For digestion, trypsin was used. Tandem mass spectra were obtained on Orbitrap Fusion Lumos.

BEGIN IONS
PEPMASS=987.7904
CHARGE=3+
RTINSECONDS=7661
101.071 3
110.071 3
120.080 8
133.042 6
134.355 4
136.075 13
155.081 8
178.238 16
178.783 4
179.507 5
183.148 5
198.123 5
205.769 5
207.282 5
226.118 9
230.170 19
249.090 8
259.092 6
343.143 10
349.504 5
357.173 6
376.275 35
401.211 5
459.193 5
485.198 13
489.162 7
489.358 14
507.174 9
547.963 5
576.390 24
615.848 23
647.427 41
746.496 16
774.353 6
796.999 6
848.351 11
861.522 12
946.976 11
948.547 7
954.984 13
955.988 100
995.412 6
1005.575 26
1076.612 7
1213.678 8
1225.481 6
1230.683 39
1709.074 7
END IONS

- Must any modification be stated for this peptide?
  Yes, this peptide has oxidation on M1, carbamidomethylation on C8, carbamidomethylation on C11 and a TMT 6/10/11-plex tag on K25.

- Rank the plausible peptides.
  M[+15.9949]TEEPLMC[+57.0215]AYC[+57.0215]VTEPGAGSDVASIK[+229.1629], 99%

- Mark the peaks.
  * 133.042 = immonium C(cam)
* 136.075 = immonium Y
* 155.081 = int. PG
* 226.118 = int. PGA
* 230.170 = whole tag
* 249.090 = b2
* 259.092 = int. EE
* 376.275 = y1
* 485.198 = int. PGAGSD
* 489.162 = b4-H2O
* 489.358 = y2
* 507.174 = b4
* 576.390 = y3
* 615.848 = y11++
* 647.427 = y4
* 746.496 = y5
* 848.351 = b7
* 861.522 = y6
* 948.547 = y7
* 1005.575 = y8
* 1076.612 = y9
* 1230.683 = y11

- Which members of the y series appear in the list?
  y1, y2, y3, y4, y5, y6, y7, y8, y9 and y11.

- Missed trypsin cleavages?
  Missed cleavages: none.

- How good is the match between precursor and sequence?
  With a calculated m/z of 987.7899, the error comes to +0.5 ppm.

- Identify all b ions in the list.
  b2, b4 and b7.